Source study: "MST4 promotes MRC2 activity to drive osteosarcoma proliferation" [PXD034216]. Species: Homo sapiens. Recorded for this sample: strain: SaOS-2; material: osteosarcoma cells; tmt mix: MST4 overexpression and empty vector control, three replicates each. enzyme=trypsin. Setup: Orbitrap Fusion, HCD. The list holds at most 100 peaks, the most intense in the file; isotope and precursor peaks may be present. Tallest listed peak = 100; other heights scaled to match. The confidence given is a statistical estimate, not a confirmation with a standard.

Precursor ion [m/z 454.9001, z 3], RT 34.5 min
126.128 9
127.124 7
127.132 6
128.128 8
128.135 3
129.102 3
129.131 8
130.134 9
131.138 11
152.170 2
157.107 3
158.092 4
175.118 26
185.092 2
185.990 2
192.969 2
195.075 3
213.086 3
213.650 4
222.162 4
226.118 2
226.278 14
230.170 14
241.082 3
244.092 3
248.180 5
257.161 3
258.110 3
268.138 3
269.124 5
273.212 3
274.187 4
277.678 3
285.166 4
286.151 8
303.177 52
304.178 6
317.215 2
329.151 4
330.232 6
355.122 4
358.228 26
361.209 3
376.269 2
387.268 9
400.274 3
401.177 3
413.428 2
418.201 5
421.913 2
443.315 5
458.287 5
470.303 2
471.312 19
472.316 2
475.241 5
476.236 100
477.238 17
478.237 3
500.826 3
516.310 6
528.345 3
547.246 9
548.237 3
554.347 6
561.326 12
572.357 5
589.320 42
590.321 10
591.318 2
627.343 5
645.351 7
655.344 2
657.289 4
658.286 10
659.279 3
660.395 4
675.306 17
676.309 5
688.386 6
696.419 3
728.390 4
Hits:
1. [+229.1629]-MDLVQEDQR, probability 99%
Modifications: a TMT 6/10/11-plex tag on the N-terminus; Elemental formula: C53[13C]4H96N15[15N]O20S; Calculated mass: 1361.6812 Da; Share of listed intensity explained: 65%; Bonds covered: 8 of 8; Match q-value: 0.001
Peaks accounted for:
  175.118 y1
  303.177 y2
  418.201 y3
  547.246 y4
  675.306 y5
  361.209 b1
  476.236 b2
  589.320 b3
  688.386 b4
  157.107 y1-H2O
  158.092 y1-NH3
  285.166 y2-H2O
  286.151 y2-NH3
  401.177 y3-NH3
  657.289 y5-H2O
  329.151 y5-H2O++
  561.326 a3
  660.395 a4
  244.092 int. DQ
  258.110 int. QE
  230.170 whole tag
  126.128 reporter ion
  127.124 reporter ion
  127.132 reporter ion
  128.128 reporter ion
  128.135 reporter ion
  129.131 reporter ion
  130.134 reporter ion
  131.138 reporter ion
  304.178 y2 iso1
  477.238 b2 iso1
  478.237 b2 iso2
  590.321 b3 iso1
  676.309 y5 iso1